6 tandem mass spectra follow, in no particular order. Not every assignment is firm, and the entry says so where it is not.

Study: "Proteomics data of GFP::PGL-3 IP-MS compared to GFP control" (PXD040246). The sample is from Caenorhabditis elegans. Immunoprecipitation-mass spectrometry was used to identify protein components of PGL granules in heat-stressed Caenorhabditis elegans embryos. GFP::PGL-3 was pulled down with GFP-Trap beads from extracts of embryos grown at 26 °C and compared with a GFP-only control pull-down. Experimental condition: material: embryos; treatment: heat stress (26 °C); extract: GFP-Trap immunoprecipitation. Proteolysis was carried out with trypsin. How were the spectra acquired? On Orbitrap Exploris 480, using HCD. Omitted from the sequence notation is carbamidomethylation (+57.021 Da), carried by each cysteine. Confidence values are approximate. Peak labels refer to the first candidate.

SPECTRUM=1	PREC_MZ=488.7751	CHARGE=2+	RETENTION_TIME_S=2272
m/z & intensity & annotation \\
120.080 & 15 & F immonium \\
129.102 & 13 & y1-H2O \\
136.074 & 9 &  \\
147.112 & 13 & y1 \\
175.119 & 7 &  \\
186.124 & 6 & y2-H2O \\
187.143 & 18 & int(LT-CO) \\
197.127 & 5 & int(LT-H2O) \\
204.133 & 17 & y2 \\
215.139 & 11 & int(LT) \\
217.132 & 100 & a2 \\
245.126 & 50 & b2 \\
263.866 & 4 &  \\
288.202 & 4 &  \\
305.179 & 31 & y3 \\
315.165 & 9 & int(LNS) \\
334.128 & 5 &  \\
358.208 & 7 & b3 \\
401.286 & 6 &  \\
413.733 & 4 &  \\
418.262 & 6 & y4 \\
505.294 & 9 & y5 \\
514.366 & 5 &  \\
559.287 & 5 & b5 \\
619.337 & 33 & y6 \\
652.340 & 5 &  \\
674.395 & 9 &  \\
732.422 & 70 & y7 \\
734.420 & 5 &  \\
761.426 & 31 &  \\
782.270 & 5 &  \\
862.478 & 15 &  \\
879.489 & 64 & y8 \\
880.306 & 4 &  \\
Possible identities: {"PFLNSLTGK": "good, 90%"}
Chemical formula: C45H73N11O13

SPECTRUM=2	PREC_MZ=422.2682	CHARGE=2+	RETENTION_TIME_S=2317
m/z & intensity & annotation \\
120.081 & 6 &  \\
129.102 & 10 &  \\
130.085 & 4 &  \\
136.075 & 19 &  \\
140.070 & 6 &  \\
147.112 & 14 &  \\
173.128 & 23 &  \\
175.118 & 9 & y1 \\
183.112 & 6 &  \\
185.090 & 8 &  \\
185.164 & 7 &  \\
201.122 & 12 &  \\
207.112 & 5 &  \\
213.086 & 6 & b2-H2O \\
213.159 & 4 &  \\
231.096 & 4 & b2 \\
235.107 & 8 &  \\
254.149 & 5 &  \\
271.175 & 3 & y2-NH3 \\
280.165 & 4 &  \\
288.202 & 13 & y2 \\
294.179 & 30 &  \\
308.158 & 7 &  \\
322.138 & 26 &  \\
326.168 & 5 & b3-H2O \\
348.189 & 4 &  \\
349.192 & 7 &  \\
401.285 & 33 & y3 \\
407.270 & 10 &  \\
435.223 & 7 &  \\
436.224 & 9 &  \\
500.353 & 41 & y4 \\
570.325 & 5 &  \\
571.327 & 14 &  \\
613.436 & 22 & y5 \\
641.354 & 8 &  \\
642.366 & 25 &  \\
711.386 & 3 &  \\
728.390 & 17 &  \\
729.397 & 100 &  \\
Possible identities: {"ETIVLLR": "good, 90%"}
Chemical formula: C38H70N10O11
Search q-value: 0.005

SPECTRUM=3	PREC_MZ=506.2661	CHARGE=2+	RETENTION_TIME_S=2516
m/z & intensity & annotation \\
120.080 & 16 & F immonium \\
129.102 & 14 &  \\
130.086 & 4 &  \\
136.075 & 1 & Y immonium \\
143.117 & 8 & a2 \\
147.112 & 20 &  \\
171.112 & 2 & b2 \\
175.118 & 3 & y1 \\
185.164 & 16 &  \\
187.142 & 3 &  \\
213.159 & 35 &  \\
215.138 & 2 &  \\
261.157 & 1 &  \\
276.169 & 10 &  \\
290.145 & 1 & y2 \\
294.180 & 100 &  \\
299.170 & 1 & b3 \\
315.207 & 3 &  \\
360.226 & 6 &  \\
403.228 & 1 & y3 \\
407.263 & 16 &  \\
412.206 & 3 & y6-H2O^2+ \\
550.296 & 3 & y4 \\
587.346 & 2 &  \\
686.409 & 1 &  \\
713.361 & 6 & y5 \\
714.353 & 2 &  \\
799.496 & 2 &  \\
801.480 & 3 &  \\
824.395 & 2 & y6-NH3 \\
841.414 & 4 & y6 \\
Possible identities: {"GIQYFLDR": "good, 95%"}
Chemical formula: C47H70N12O13
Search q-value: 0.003

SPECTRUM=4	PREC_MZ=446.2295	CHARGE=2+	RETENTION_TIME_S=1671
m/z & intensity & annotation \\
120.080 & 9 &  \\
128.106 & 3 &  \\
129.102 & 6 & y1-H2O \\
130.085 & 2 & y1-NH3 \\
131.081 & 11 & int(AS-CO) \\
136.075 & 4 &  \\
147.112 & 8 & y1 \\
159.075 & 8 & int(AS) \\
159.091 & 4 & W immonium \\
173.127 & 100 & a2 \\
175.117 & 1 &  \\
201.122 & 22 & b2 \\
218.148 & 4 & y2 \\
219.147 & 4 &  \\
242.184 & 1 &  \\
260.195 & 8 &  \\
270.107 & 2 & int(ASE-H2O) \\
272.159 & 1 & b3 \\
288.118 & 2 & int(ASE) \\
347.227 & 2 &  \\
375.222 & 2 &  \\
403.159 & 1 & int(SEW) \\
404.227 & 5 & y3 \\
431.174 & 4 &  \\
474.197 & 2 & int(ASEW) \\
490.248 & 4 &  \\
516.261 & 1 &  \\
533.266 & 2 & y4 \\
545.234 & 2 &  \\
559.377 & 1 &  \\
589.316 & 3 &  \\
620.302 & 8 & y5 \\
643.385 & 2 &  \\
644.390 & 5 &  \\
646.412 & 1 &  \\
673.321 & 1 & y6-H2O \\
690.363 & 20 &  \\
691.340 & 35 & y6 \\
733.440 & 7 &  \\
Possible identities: {"SLASEWAK": "good, 90%"}
Chemical formula: C40H62N10O13
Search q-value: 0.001

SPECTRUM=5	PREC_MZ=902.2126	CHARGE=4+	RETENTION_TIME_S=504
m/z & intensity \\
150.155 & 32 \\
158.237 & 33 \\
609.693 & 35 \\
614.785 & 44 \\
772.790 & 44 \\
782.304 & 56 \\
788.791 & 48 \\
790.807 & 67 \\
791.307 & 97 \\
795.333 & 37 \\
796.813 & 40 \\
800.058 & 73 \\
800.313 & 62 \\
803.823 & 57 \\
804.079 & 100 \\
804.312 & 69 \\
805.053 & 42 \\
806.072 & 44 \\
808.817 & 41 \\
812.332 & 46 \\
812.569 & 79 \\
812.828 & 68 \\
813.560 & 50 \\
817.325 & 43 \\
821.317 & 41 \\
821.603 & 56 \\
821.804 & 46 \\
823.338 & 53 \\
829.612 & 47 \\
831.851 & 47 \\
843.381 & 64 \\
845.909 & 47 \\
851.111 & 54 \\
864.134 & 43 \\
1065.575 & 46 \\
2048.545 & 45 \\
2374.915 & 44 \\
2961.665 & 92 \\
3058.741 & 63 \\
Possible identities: not identified

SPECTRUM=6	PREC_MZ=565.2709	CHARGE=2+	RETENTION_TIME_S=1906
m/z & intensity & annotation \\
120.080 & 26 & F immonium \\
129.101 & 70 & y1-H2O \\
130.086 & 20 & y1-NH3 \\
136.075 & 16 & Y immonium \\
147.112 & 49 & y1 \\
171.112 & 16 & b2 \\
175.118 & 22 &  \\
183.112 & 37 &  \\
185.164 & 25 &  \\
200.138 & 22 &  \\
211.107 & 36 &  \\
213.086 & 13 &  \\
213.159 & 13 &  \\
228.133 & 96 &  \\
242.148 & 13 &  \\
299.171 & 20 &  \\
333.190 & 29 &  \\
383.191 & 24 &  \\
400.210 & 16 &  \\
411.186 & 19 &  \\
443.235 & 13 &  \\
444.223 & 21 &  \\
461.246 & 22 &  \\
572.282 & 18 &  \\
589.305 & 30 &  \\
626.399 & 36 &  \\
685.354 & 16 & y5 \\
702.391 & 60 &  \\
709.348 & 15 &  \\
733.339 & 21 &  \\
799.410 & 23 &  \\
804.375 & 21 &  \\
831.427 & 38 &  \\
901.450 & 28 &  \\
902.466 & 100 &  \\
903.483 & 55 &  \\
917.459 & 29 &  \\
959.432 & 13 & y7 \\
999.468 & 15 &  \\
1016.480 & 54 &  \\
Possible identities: {"LGNCYEFVK": "tentative, 55%"}